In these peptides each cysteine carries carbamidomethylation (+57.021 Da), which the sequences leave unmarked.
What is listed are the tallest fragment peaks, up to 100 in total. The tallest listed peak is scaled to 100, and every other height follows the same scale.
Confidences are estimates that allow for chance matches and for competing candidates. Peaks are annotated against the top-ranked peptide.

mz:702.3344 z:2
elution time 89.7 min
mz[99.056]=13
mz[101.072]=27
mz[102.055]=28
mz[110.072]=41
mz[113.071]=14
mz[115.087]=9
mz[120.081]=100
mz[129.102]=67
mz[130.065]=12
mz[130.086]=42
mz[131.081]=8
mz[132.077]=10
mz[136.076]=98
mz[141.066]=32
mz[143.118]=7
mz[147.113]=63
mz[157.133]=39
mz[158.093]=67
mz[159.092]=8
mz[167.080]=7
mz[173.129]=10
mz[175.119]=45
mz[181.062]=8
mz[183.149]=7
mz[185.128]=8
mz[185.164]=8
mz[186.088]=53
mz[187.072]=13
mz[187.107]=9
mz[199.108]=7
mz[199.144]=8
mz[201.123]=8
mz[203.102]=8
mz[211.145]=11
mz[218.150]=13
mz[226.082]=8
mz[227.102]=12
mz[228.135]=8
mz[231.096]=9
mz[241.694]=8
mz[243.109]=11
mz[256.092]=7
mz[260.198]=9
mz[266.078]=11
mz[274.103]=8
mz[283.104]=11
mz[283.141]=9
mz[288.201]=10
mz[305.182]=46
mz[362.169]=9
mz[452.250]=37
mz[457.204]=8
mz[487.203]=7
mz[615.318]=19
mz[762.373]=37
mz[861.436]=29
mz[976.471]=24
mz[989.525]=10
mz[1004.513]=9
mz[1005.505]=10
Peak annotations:
| m/z | ion |
|---|---|
| 147.113 | y1+ |
| 218.150 | y2+ |
| 305.182 | y3+ |
| 452.250 | y4+ |
| 615.318 | y5+ |
| 762.373 | y6+ |
| 861.436 | y7+ |
| 976.471 | y8+ |
| 186.088 | b2+ |
| 129.102 | y1-H2O+ |
| 130.086 | y1-NH3+ |
| 201.123 | y2-NH3+ |
| 283.104 | b3-NH3+ |
| 158.093 | a2+ |
| 243.109 | internal NQ |
| 362.169 | internal DVF |
| 457.204 | internal NQDV |
| 101.072 | Q immonium |
| 120.081 | F immonium |
| 136.076 | Y immonium |
Peptide call: NANQDVFYFSAK
Estimated confidence: secure, 99%
Mods: none
Chemical formula: C64H90N16O20
Calculated mass: 1402.6517 Da
Error: +1.8 ppm
Intensity explained: 60%
Backbone bonds with an ion: 9 of 11
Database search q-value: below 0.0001
Precursor neutral mass: 1402.654 Da
Order not shown by the fragments: N1-A2, N3-Q4

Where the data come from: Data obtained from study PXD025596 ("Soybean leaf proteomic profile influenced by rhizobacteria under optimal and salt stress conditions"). The sample originates from Glycine max. Recorded for this sample: material: leaf; setting: growth chamber, vermiculite; time: 28 days after planting. The digest was prepared with trypsin. Measurements were performed with Q Exactive HF as the instrument.